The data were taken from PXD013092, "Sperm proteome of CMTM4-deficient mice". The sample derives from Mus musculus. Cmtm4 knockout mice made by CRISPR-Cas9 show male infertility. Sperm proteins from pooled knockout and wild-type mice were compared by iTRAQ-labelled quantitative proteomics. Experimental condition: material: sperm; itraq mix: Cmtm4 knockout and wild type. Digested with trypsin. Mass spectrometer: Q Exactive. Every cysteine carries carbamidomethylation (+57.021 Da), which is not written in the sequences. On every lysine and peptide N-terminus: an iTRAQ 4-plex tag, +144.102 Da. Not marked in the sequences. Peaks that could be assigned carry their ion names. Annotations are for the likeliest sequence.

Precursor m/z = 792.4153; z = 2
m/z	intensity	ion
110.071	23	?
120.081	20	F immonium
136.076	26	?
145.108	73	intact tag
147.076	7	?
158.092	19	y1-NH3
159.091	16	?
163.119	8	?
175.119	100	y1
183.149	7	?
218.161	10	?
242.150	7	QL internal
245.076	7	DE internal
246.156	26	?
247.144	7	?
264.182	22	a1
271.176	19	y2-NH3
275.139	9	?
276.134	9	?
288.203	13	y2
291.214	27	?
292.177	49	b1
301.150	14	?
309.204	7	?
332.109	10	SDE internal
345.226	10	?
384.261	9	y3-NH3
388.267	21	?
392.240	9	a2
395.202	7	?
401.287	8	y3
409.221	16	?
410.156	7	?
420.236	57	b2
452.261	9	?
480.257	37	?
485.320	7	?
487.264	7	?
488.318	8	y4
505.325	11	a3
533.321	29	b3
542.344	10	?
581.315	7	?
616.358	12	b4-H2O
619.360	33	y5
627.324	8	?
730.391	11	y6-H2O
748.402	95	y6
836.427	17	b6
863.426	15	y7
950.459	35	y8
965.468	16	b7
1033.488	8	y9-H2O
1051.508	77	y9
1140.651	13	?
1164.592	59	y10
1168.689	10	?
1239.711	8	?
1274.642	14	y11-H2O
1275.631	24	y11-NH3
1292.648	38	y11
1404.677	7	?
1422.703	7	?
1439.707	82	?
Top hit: FQLTSDEMSLLR
How sure: very high, 99%
Close rivals: none in contention
Elemental formula: C66[13C]3H114N17[15N]O22S | Mass error: +0.9 ppm | Backbone bonds with an ion: 11 of 11 | Species: Mus musculus | Measured neutral mass: 1582.816 Da